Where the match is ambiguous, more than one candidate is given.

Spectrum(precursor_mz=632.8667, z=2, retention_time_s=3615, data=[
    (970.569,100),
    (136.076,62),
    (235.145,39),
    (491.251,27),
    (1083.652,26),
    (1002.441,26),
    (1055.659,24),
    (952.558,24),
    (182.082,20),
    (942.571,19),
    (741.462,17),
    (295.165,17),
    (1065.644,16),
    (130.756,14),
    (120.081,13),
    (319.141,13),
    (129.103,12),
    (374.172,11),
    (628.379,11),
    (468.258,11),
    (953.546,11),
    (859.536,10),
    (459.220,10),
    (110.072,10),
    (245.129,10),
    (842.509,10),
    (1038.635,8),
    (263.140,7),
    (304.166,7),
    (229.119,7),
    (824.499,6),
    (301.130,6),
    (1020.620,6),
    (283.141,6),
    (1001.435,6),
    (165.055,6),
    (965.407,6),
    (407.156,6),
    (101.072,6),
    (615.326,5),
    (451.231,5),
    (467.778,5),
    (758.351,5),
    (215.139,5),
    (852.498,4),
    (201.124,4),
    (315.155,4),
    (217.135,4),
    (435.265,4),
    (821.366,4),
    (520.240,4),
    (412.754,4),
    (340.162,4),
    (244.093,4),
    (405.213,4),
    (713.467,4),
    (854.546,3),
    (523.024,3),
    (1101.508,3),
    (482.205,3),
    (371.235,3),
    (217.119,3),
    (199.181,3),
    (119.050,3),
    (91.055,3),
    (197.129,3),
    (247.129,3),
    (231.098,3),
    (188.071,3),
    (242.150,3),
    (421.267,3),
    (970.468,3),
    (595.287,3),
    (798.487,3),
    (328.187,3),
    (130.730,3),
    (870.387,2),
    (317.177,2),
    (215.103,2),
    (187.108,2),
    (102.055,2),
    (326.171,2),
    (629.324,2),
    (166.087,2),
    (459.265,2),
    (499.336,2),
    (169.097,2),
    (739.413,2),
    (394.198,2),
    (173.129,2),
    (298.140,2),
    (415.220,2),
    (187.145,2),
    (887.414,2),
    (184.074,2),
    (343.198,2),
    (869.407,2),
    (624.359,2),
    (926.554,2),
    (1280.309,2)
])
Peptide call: RKLTELTQLY
Assignment confidence: 99%
Also possible: none
Modified residues: none | Elemental formula: C57H97N15O17 | Explained intensity: 47% | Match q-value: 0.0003 | Protein: Apolipoprotein L6 (APOL6, Q9BWW8) | Neutral mass: 1263.719 Da | Stretches of unproven order: R1-T4
Marked peaks: 101.07 [immonium Q] | 102.06 [immonium E] | 136.08 [immonium Y] | 182.08 [y(1)] | 295.17 [y(2)] | 343.20 [internal-LTQ] | 371.24 [b(6)++] | 405.21 [y(3)-H2O] | 412.75 [b(7)-H2O++] | 499.34 [b(4)] | 624.36 [precursor-NH3++] | 628.38 [b(5)] | 713.47 [a(6)] | 741.46 [b(6)] | 824.50 [b(7)-H2O] | 842.51 [b(7)] | 942.57 [a(8)] | 952.56 [b(8)-H2O] | 953.55 [b(8)-NH3] | 970.57 [b(8)] | 1055.66 [a(9)] | 1065.64 [b(9)-H2O] | 1083.65 [b(9)]
Likely also present: YVDQYLYHY/2 at m/z 632.29, with 263.14 [b(2)] | 319.14 [y(2)] | 482.21 [y(3)] | 595.29 [y(4)] | 758.35 [y(5)] | 1001.44 [y(7)]

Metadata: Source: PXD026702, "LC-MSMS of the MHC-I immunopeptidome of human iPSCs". The sample was obtained from Homo sapiens. The study profiles MHC class I-presented peptides of human induced pluripotent stem cells to find pluripotency-associated peptides that could serve as shared tumor-specific antigens. Three iPSC lines were analysed either untreated or after interferon gamma treatment to raise MHC-I levels, each in two technical injections. The peptides were measured without protease digestion. Data were collected on Q Exactive HF.